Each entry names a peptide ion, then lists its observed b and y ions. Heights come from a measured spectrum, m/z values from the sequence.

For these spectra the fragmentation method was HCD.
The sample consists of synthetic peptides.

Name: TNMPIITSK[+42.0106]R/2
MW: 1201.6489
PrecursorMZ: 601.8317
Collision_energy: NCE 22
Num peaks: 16
175.119 10 y1
216.098 490 b2
345.224 10 y2
347.138 300 b3
428.766 320 y7^2
432.257 60 y3
444.191 20 b4
494.286 310 y8^2
533.304 160 y4
557.275 40 b5
646.388 120 y5
670.359 60 b6
759.472 60 y6
771.407 20 b7
856.525 999 y7
987.566 130 y8

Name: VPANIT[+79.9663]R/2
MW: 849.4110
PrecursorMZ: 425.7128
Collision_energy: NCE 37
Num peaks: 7
175.119 999 y1
197.128 579 b2
268.166 60 b3
376.179 110 y6^2
382.208 200 b4
583.260 160 y4
751.350 140 y6

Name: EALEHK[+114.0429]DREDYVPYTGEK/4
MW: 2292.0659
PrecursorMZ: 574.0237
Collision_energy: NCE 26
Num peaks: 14
147.113 20 y1
201.087 20 b2
333.177 40 y3
347.674 549 y6^2
434.225 160 y4
580.273 10 b5
597.288 170 y5
669.308 90 b10^2
694.341 999 y6
698.336 30 y16^3
722.015 20 y17^3
736.339 10 y12^2
750.839 559 b11^2
800.374 280 b12^2

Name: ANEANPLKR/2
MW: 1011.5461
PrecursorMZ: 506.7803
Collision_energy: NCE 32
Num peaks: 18
175.119 450 y1
186.087 559 b2
257.179 40 y4^2
303.214 100 y2
314.200 20 y5^2
315.130 380 b3
349.719 60 y6^2
386.167 70 b4
414.240 170 y7^2
471.262 300 y8^2
500.210 20 b5
513.351 999 y4
627.394 759 y5
698.431 819 y6
710.347 20 b7
827.473 599 y7
838.442 20 b8
941.516 50 y8

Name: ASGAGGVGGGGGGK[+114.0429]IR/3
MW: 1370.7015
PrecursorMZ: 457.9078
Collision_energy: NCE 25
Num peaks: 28
159.076 360 b2
175.119 100 y1
216.098 180 b3
265.674 20 y3^2
287.135 130 b4
288.203 100 y2
294.185 50 y4^2
322.696 80 y5^2
344.156 20 b5
351.206 160 y6^2
379.717 170 y7^2
408.228 200 y8^2
436.738 779 y9^2
486.273 240 y10^2
514.783 280 y11^2
530.341 40 y3
543.294 999 y12^2
578.813 300 y13^2
587.362 110 y4
599.302 10 b15^2
607.323 869 y14^2
644.384 170 y5
650.839 250 y15^2
701.405 200 y6
758.427 250 y7
815.448 290 y8
872.470 849 y9
971.538 40 y10

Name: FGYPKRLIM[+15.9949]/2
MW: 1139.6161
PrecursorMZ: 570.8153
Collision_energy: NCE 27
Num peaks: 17
166.053 310 y1
205.097 130 b2
279.137 40 y2
368.160 120 b3
387.239 559 y6^2
431.750 30 b7^2
465.213 10 b4
468.770 350 y7^2
488.292 210 b8^2
497.281 290 y8^2
548.323 70 y4
676.417 70 y5
749.409 30 b6
773.470 999 y6
862.493 40 b7
936.534 50 y7
993.555 70 y8

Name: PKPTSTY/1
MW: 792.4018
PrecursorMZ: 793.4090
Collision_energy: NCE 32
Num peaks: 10
182.081 40 y1
226.155 150 b2
283.129 80 y2
370.161 80 y3
424.255 20 b4
471.209 40 y4
511.287 30 b5
568.261 999 y5
612.335 50 b6
696.356 140 y6